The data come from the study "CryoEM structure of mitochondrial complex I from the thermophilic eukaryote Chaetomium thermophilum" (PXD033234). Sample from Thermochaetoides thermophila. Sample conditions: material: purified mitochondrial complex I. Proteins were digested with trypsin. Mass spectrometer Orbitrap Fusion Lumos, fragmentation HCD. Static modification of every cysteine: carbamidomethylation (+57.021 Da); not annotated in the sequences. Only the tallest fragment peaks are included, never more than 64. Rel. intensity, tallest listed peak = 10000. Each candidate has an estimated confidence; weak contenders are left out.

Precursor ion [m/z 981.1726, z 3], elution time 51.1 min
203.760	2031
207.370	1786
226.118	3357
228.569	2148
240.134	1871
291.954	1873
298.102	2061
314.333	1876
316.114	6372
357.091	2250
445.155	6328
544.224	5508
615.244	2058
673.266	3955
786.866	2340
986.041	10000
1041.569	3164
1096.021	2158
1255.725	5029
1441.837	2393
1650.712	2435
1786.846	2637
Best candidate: (+42.01)-SEGEVEVAQPQYDVLPKEVLAEVGSVK
Reliability: 0.60
Competing matches: something unlisted [0.40]
Identified fragments: 986.041 is y18^2; 316.114 is b3; 445.155 is b4; 544.224 is b5; 1255.725 is y12; 673.266 is b6; 226.118 is QP internal; 298.102 is b3-H2O